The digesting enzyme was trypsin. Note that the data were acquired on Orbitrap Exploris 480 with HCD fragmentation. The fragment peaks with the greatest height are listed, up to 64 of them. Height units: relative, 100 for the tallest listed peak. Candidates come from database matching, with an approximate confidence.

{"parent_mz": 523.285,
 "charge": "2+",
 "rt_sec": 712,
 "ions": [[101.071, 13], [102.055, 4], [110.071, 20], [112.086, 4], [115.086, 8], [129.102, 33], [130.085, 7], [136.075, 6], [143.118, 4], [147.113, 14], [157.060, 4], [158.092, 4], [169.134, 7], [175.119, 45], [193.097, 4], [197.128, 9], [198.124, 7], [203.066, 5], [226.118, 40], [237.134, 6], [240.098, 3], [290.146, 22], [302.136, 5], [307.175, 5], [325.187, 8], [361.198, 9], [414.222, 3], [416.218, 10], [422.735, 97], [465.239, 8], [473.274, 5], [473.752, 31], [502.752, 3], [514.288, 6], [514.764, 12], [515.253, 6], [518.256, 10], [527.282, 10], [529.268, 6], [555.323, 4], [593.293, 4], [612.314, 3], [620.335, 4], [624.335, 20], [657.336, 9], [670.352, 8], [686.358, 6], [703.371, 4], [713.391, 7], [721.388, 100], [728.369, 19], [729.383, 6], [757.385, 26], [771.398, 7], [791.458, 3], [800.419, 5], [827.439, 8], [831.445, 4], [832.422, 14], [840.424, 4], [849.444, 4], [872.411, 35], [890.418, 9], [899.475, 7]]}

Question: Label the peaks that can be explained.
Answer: 147.113 y1 +K, 527.282 y5, 624.335 y6 +P, 721.388 y7 +P, 361.198 y7^2, 849.444 y8 +Q, 473.752 y9^2 +P, 197.128 b2 +VP, 325.187 b3 +Q, 129.102 y1-H2O, 130.085 y1-NH3, 703.371 y7-H2O, 832.422 y8-NH3, 416.218 y8-H2O^2, 465.239 y9-NH3^2, 307.175 b3-H2O, 169.134 a2, 514.288 precursor-H2O^2, 101.071 Q immonium, 102.055 E immonium

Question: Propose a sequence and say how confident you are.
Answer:
#1 VPQPPPGPEK (90%)